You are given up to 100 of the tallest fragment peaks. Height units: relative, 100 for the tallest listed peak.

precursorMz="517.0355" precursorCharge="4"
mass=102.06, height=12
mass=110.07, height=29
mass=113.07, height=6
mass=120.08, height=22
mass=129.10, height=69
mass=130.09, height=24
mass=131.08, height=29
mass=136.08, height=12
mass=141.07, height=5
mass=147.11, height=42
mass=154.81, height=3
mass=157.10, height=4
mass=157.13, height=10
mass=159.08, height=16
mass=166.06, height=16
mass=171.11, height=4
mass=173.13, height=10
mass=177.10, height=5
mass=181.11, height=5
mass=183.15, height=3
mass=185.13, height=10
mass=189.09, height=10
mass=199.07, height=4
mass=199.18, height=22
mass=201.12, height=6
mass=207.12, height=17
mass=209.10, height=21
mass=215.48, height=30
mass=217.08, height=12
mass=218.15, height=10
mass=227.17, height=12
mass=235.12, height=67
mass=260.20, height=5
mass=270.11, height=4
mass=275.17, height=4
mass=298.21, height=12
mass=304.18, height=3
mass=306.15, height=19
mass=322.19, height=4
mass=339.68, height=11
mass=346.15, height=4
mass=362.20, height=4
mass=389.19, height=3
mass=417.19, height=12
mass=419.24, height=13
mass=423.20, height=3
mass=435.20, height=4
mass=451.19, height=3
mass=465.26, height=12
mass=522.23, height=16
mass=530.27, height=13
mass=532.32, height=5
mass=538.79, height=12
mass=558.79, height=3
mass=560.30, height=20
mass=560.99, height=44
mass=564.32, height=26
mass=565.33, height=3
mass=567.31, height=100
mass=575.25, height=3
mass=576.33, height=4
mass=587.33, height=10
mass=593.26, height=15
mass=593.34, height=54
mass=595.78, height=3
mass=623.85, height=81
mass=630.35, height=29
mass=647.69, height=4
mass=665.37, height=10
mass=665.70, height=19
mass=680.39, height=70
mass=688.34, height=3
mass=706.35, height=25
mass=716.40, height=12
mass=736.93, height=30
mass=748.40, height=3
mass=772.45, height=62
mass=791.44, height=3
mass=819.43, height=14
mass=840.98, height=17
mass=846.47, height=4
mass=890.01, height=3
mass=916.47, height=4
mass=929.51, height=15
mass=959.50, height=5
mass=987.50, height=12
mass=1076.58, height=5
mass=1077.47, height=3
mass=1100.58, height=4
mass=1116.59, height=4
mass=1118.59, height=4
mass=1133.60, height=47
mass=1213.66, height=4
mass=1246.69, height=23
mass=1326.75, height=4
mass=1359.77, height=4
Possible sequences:
  ASEPHAIILGFNVRPTSGAK [99%]
Mods: none
Elemental formula: C92H149N27O27
Theoretical neutral mass: 2064.1116 Da
Error: +0.6 ppm
Matched intensity: 82%
Bond coverage: 17 of 19
Precursor neutral mass: 2064.113 Da
Order taken from the database: N12-V13, P15-T16
Annotated peaks: 147.11 = y1+; 218.15 = y2+; 275.17 = y3+; 362.20 = y4+; 560.30 = y6+; 716.40 = y7+; 929.51 = y9+; 465.26 = y9++; 1076.58 = y10+; 538.79 = y10++; 1133.60 = y11+; 567.31 = y11++; 1246.69 = y12+; 623.85 = y12++; 1359.77 = y13+; 680.39 = y13++; 736.93 = y14++; 772.45 = y15++; 840.98 = y16++; 560.99 = y16+++; 593.34 = y17+++; 665.37 = y19+++; 159.08 = b2+; 522.23 = b5+; 593.26 = b6+; 706.35 = b7+; 819.43 = b8+; 129.10 = y1-H2O+; 130.09 = y1-NH3+; 201.12 = y2-NH3+; 1116.59 = y11-NH3+; 558.79 = y11-NH3++; 141.07 = b2-H2O+; 270.11 = b3-H2O+; 575.25 = b6-H2O+; 688.34 = b7-H2O+; 1118.59 = b11-H2O+; 131.08 = a2+; 791.44 = a8+; 157.13 = internal-AI-CO; 171.11 = internal-LG; 181.11 = internal-HA-CO; 185.13 = internal-AI; 189.09 = internal-TS; 199.07 = internal-SE-H2O; 199.18 = internal-II-CO; 207.12 = internal-PH-CO; 209.10 = internal-HA; 217.08 = internal-SE; 227.17 = internal-II; 235.12 = internal-PH; 298.21 = internal-AII; 306.15 = internal-PHA; 322.19 = internal-HAI; 419.24 = internal-PHAI; 435.20 = internal-EPHA; 451.19 = internal-SEPH; 532.32 = internal-PHAII; 102.06 = imm E; 110.07 = imm H; 120.08 = imm F; 665.70 = y19+++ iso1

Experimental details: The sample derives from Nautilia sp. PV-1. Sample conditions: strain: PV-1; material: cells; genome: NZ_CP026530. The protease used was trypsin. These spectra were measured on Q Exactive HF.